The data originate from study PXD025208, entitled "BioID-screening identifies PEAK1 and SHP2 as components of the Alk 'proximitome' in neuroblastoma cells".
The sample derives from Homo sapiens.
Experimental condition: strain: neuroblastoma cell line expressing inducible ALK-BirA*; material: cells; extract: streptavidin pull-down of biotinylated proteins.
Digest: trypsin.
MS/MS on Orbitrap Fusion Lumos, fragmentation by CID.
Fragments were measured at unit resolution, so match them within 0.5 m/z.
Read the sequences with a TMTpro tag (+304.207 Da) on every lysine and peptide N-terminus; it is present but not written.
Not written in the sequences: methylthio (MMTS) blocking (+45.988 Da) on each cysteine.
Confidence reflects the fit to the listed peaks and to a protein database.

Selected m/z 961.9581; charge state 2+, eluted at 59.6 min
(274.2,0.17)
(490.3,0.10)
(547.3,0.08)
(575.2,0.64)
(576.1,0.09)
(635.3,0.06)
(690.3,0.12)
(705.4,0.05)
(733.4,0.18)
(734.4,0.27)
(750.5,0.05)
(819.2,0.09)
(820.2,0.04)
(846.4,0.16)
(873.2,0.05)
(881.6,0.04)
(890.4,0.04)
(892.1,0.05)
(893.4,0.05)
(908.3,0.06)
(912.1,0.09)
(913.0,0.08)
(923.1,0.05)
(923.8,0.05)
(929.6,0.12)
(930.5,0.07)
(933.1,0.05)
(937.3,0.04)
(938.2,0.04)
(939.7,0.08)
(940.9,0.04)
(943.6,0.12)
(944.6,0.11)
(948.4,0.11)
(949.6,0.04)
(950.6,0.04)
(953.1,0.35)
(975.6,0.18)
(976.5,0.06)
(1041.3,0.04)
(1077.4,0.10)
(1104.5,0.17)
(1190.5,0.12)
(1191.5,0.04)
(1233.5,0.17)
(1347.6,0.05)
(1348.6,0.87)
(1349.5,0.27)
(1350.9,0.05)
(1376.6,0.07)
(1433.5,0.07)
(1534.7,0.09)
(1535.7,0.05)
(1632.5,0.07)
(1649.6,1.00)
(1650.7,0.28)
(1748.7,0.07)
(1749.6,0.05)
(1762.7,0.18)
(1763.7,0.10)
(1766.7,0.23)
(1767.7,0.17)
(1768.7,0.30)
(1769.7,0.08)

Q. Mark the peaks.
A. 274.2 -> y2 +VR | 575.2 -> y5 +GED | 690.3 -> y6 +D | 819.2 -> y7 +E | 948.4 -> y8 +E | 1077.4 -> y9 +E | 1190.5 -> y10 +L | 1376.6 -> y11 +W | 1433.5 -> y12 +G | 490.3 -> b2 +GQ | 547.3 -> b3 +G | 733.4 -> b4 +W | 846.4 -> b5 +L | 975.6 -> b6 +E | 1104.5 -> b7 +E | 1233.5 -> b8 +E | 1348.6 -> b9 +D | 1534.7 -> b11 +GE | 1649.6 -> b12 +D | 1748.7 -> b13 +V | 1632.5 -> b12-NH3 | 705.4 -> a4 | 953.1 -> precursor-H2O²⁺ | 576.1 -> y5 M+1 | 820.2 -> y7 M+1 | 976.5 -> b6 M+1 | 1191.5 -> y10 M+1 | 1349.5 -> b9 M+1 | 1535.7 -> b11 M+1 | 1650.7 -> b12 M+1 | 1749.6 -> b13 M+1

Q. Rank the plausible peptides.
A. GQGWLEEEDGEDVR [very strong]

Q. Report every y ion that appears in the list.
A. y2, y5, y6, y7, y8, y9, y10, y11 and y12.